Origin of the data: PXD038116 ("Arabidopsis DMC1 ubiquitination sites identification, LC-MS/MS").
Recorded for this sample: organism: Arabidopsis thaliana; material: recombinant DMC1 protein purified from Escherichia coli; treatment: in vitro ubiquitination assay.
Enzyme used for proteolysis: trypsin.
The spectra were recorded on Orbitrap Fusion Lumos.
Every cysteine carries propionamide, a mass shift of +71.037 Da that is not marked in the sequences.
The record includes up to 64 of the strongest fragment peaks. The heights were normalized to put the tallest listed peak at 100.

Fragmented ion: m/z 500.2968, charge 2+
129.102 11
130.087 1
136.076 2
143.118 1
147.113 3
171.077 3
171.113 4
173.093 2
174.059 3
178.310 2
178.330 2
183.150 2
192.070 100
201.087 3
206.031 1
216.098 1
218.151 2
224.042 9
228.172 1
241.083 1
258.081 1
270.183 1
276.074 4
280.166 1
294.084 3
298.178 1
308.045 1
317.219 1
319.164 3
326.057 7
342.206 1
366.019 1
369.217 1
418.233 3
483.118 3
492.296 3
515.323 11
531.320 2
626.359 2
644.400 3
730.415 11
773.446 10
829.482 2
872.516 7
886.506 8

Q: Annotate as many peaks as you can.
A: 147.113 = y1 +K, 218.151 = y2 +A, 317.219 = y3 +V, 515.323 = y5 +PT, 730.415 = y7 +SQ, 829.482 = y8 +V, 886.506 = y9 +G, 171.113 = b2 +LG, 270.183 = b3 +V, 129.102 = y1-H2O, 130.087 = y1-NH3, 626.359 = y6-NH3, 143.118 = a2

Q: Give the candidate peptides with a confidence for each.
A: LGVSQPTVAK
Chance of being right: 99%
Other possibilities: none

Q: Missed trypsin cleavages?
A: Missed cleavages: none.

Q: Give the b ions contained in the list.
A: b2 and b3.